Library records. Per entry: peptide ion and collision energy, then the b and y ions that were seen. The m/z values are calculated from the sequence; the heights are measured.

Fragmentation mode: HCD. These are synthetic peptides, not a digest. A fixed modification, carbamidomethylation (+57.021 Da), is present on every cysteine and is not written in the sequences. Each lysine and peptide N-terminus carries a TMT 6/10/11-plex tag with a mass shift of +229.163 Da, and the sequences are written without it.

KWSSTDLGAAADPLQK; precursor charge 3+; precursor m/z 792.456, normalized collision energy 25
357.739 180 y(4)^2
376.276 90 y(1)
415.253 30 y(5)^2
450.771 10 y(6)^2
486.290 20 y(7)^2
504.334 70 y(2)
521.808 10 y(8)^2
524.813 20 b(5)^2
582.327 270 b(6)^2
617.418 40 y(3)
638.869 130 b(7)^2
667.379 100 b(8)^2
702.898 260 b(9)^2
714.471 609 y(4)
738.417 400 b(10)^2
773.935 310 b(11)^2
829.498 200 y(5)
831.449 999 b(12)^2
879.975 30 b(13)^2
900.535 160 y(6)
936.517 50 b(14)^2
971.572 90 y(7)
1000.546 50 b(15)^2
1042.609 20 y(8)
1099.631 80 y(9)
1163.646 20 b(6)
1212.715 80 y(10)
1276.730 20 b(7)
1333.752 10 b(8)
1404.789 30 b(9)
1475.826 20 b(10)
1546.863 20 b(11)
1661.890 50 b(12)

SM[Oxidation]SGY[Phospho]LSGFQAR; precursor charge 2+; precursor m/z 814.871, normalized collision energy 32
175.119 999 y(1)
246.156 410 y(2)
317.202 599 b(1)
374.215 310 y(3)
464.238 210 b(2)
521.283 170 y(4)
551.270 140 b(3)
578.305 330 y(5)
608.291 50 b(4)
665.337 250 y(6)
778.421 200 y(7)
851.321 210 b(5)
964.405 120 b(6)
1021.450 80 y(8)
1051.437 40 b(7)
1078.472 280 y(9)
1108.458 120 b(8)
1165.504 330 y(10)
1255.527 140 b(9)
1383.585 90 b(10)
1454.622 110 b(11)

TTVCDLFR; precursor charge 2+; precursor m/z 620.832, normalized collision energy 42
175.119 999 y(1)
322.187 120 y(2)
331.218 220 b(1)
432.266 290 b(2)
435.271 789 y(3)
531.334 230 b(3)
550.298 40 y(4)
691.365 60 b(4)
710.329 50 y(5)
806.392 559 b(5)
809.397 40 y(6)
910.445 70 y(7)
919.476 70 b(6)

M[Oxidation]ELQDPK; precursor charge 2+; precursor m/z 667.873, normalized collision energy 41
376.276 70 y(1)
377.206 20 b(1)
473.328 999 y(2)
506.248 20 b(2)
588.355 30 y(3)
619.332 10 b(3)
716.414 20 y(4)
829.498 20 y(5)
862.418 30 b(5)
958.541 20 y(6)

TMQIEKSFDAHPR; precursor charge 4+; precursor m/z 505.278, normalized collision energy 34
175.119 420 y(1)
205.119 120 y(3)^2
240.638 170 y(4)^2
272.172 579 y(2)
298.151 40 y(5)^2
331.218 300 b(1)
396.223 70 y(8)^3
409.231 150 y(3)
415.201 50 y(7)^2
462.258 739 b(2)
480.268 649 y(4)
590.317 999 b(3)
593.830 829 y(8)^2
595.295 340 y(5)
595.354 230 b(6)^2
638.870 170 b(7)^2
658.351 839 y(9)^2
703.401 220 b(4)
714.893 340 y(10)^2
742.363 160 y(6)
769.918 340 b(9)^2
805.437 140 b(10)^2
829.395 200 y(7)

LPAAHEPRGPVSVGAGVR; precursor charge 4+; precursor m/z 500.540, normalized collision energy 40
175.119 470 y(1)
201.627 10 y(4)^2
274.187 30 y(2)
331.209 170 y(3)
343.254 899 b(1)
360.224 180 b(5)^2
367.884 40 b(8)^3
386.891 90 b(9)^3
402.246 150 y(4)
419.242 90 b(10)^3
424.745 130 b(6)^2
440.307 90 b(2)
452.265 50 b(11)^3
459.267 879 y(5)
473.260 30 y(14)^3
481.275 40 b(12)^3
511.344 529 b(3)
527.809 30 y(11)^2
533.305 20 b(14)^3
551.322 70 b(8)^2
558.336 210 y(6)
576.336 999 y(12)^2
579.833 80 b(9)^2
582.381 829 b(4)
628.359 30 b(10)^2
640.857 140 y(13)^2
645.368 270 y(7)
677.893 80 b(11)^2
709.387 120 y(14)^2
719.440 50 b(5)
721.409 100 b(12)^2
744.436 50 y(8)
744.905 40 y(15)^2
780.424 40 y(16)^2
799.454 20 b(14)^2
841.489 80 y(9)
848.483 120 b(6)
898.510 170 y(10)

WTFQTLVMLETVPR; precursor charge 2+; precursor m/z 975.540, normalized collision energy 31
175.119 285 y(1)
272.172 485 y(2)
371.240 114 y(3)
416.250 999 b(1)
472.288 542 y(4)
517.297 571 b(2)
601.330 143 y(5)
664.366 228 b(3)
714.414 86 y(6)
792.424 400 b(4)
845.455 314 y(7)
893.472 285 b(5)
1006.556 257 b(6)
1057.607 257 y(9)
1105.624 371 b(7)
1158.655 228 y(10)
1236.665 171 b(8)
1286.714 228 y(11)
1534.830 171 y(13)

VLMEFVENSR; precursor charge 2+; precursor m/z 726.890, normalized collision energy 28
175.119 260 y(1)
329.239 999 b(1)
376.194 370 y(3)
442.323 579 b(2)
573.363 240 b(3)
702.406 579 b(4)
751.373 350 y(6)
849.474 340 b(5)
880.416 160 y(7)
948.543 300 b(6)
1011.456 350 y(8)
1077.585 380 b(7)
1124.541 689 y(9)